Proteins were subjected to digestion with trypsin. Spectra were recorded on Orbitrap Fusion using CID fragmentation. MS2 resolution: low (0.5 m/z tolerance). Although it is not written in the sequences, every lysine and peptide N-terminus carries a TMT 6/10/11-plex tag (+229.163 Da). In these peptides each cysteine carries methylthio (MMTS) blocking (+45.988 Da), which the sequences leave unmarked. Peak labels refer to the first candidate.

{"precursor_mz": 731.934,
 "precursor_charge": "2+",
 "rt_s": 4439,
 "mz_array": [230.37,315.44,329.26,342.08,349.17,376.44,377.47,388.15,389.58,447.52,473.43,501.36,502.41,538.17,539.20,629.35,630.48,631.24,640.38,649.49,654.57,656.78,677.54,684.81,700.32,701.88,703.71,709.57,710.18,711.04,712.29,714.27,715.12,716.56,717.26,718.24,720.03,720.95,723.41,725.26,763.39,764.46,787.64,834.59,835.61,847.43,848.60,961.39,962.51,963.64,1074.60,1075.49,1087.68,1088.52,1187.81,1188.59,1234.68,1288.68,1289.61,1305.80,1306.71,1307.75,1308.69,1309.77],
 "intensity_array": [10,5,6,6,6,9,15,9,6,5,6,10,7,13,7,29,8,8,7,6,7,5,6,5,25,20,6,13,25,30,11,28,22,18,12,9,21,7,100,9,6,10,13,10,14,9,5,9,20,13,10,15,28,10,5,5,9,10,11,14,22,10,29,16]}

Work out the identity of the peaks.
388.15	b2
501.36	b3
538.17	y9^2
629.35	b4
630.48	b4 13C
700.32	b5
763.39	y6
834.59	y7
847.43	b6
848.60	b6 13C
961.39	b7
962.51	y8
963.64	y8 13C
1074.60	b8
1075.49	y9
1187.81	b9
1288.68	b10

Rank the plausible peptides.
GTLQAFNILTR (prob. 0.99)

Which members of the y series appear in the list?
y6, y7, y8 and y9.

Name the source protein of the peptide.
[F-actin]-monooxygenase MICAL2 (MICAL2, O94851), residues 27 to 37.

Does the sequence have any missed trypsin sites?
Zero missed sites.

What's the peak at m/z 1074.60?
That's b8 at m/z 1074.60, in other words the first 8 residues (GTLQAFNI), charge 1+.